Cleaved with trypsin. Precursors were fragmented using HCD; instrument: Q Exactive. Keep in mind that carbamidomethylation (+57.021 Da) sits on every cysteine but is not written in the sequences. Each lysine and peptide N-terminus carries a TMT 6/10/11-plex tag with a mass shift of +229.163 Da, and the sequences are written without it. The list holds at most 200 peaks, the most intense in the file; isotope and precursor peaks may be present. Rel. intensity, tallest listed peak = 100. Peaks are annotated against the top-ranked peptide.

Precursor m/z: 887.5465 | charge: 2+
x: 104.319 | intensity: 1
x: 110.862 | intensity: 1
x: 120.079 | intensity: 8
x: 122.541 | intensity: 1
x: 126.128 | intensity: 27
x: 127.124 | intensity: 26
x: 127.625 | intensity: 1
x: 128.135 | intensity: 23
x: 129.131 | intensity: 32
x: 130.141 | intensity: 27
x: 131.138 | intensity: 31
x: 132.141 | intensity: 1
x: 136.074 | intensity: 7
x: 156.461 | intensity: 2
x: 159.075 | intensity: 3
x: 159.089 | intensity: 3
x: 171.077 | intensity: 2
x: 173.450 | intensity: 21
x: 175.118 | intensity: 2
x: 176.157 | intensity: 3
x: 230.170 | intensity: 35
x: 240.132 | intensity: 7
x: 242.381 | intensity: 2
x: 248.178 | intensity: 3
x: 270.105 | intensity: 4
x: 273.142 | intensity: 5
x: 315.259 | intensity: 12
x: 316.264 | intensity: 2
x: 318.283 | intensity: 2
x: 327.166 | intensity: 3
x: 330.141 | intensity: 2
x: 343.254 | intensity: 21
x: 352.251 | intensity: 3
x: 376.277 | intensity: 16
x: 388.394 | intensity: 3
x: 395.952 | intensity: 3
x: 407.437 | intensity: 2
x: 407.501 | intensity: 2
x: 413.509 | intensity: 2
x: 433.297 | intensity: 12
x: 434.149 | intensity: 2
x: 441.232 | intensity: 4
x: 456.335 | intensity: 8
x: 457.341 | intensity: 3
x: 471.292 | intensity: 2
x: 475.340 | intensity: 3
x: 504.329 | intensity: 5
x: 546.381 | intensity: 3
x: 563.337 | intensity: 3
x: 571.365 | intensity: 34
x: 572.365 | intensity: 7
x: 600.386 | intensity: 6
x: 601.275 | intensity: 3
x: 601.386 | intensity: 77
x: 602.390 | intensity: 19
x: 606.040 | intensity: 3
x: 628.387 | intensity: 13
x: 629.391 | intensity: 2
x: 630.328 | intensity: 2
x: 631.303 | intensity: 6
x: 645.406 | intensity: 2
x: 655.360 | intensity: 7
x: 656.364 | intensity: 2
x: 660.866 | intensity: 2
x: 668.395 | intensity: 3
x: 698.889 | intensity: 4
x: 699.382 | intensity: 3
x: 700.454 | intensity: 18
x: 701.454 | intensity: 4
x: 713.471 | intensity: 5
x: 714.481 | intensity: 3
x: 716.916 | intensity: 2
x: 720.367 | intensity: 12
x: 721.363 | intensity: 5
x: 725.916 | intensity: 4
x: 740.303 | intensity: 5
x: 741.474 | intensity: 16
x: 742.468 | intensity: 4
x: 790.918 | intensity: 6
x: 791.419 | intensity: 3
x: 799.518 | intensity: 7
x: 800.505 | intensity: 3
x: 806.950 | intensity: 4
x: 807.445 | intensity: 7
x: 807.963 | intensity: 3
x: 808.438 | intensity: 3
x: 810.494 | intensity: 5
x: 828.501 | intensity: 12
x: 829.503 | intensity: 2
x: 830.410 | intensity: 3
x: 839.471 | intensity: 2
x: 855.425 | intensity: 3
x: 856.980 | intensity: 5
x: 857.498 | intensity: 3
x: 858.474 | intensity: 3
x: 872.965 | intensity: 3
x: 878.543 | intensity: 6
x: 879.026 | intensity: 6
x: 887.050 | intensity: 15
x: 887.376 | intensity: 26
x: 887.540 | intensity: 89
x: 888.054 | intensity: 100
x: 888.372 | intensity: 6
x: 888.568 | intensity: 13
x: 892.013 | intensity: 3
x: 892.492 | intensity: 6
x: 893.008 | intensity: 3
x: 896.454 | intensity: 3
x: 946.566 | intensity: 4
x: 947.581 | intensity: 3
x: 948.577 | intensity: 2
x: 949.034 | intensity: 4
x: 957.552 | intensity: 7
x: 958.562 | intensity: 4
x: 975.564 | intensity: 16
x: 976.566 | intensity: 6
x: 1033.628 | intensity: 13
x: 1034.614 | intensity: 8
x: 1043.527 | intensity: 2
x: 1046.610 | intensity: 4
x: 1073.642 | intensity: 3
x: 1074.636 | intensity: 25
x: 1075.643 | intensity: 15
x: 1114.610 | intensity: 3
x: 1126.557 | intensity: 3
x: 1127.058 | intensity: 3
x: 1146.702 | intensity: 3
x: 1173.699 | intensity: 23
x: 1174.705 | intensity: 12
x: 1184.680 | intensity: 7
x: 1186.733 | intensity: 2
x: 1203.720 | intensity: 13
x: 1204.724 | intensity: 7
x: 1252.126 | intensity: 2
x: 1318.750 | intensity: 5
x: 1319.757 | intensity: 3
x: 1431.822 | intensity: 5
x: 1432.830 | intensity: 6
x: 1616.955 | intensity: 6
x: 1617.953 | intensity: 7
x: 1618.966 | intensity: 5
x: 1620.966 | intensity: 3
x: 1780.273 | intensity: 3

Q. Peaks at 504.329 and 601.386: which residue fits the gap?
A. Measured gap 97.057 versus residue mass 97.053: a match to proline (P).

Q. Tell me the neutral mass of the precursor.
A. From (m/z − 1.00728) × 2 we get 1773.078 Da.

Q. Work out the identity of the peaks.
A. {"376.28": "y1", "433.30": "y2", "504.33": "y3", "601.39": "y4", "700.45": "y5", "799.52": "y6", "1033.63": "y8", "1146.70": "y9", "1203.72": "y10", "1318.75": "y11", "1431.82": "y12", "343.25": "b1", "456.34": "b2", "571.37": "b3", "628.39": "b4", "741.47": "b5", "828.50": "b6", "975.56": "b7", "1074.64": "b8", "1173.70": "b9", "810.49": "b6-H2O", "957.55": "b7-H2O", "315.26": "a1", "713.47": "a5", "800.51": "a6", "878.54": "precursor-H2O 2+", "879.03": "precursor-NH3 2+", "887.54": "precursor 2+", "120.08": "imm F", "230.17": "intact tag", "126.13": "tag reporter", "127.12": "tag reporter", "128.14": "tag reporter", "129.13": "tag reporter", "130.14": "tag reporter", "131.14": "tag reporter", "132.14": "tag reporter 13C", "316.26": "a1 13C", "457.34": "b2 13C", "572.37": "b3 13C", "602.39": "y4 13C", "629.39": "b4 13C", "701.45": "y5 13C", "829.50": "b6 13C", "958.56": "b7-H2O 13C", "976.57": "b7 13C", "1075.64": "b8 13C", "1174.71": "b9 13C", "1204.72": "y10 13C", "1319.76": "y11 13C", "1432.83": "y12 13C"}

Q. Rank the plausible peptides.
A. ILDGISFVVPAGK
Assignment confidence: almost certain, 99%

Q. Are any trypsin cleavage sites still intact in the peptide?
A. No missed sites.

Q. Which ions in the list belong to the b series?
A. b1, b2, b3, b4, b5, b6, b7, b8 and b9.